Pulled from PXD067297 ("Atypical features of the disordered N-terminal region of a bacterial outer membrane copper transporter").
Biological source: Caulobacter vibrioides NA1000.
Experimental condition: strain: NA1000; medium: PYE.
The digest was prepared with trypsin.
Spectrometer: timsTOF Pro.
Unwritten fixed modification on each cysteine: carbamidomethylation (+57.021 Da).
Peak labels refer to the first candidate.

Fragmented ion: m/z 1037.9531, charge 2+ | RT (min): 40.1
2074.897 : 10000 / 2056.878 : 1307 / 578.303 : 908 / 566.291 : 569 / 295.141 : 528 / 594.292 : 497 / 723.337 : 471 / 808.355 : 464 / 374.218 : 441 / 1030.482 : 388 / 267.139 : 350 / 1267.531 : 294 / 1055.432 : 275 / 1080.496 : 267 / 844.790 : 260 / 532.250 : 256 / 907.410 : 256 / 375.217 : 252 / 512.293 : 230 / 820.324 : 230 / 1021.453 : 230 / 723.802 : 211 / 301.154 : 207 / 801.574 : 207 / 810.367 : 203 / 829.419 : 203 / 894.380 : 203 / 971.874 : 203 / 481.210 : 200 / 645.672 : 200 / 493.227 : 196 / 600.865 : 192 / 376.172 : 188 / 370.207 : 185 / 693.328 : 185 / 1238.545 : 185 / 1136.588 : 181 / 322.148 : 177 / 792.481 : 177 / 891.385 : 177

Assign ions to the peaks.
parent (2074.897); y5 (578.303); a5 (566.291); b2 (295.141); b5 (594.292); b6 (723.337); y7 (808.355); y3 (374.218); b12 (1267.531); y8 (907.410); y10 (1021.453); b4 (481.210); y6 (693.328)

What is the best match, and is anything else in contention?
FFEGLEDTDGGVDDGFAQR
ID confidence: 99%

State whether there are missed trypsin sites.
Zero missed sites.